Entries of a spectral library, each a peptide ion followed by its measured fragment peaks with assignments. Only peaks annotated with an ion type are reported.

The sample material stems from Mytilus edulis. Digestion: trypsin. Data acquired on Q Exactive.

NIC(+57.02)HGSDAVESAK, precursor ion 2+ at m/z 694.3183
(110.072 49) imm H
(129.102 66) y1-H2O
(130.086 43) y1-NH3
(133.043 41) imm C(cam)
(147.112 63) y1
(200.139 100) a2
(218.150 34) y2
(228.133 14) b2
(298.096 16) int C(+57.02)H
(305.182 50) y3
(388.165 14) b3
(434.224 46) y4
(500.740 35) y10++
(533.297 10) y5
(571.756 11) y11-H2O++
(580.755 29) y11++
(604.333 31) y6
(784.316 12) b7
(806.395 24) y8
(845.401 13) y9-H2O
(855.350 17) b8
(863.411 82) y9
(1000.469 56) y10
(1160.501 34) y11
Match confidence: confident

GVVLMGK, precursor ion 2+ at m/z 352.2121
(72.081 64) imm V
(84.081 7) imm K-NH3
(86.096 12) imm L/I
(101.107 1) imm K
(104.053 4) imm M
(129.102 100) a2
(130.086 4) y1-NH3
(147.112 10) y1
(157.096 18) b2
(185.164 12) int VL-CO
(186.123 8) y2-H2O
(187.107 2) y2-NH3
(204.133 37) y2
(213.159 13) int VL
(217.136 4) int LM-CO
(245.132 2) int LM
(256.164 3) b3
(317.163 1) y3-H2O
(335.173 37) y3
(401.221 1) int VLMG
(448.257 21) y4
(547.325 18) y5
Match confidence: confident

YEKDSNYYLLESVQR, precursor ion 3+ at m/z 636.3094
(136.075 92) imm Y
(175.119 22) y1
(199.180 17) int LL-CO
(227.175 12) int LL
(286.150 13) y2-NH3
(301.149 21) y5-NH3++
(489.277 50) y4
(618.320 80) y5
(731.406 100) y6
(737.307 17) b6
(844.485 50) y7
(900.374 31) b7
(1007.548 15) y8
Match confidence: confident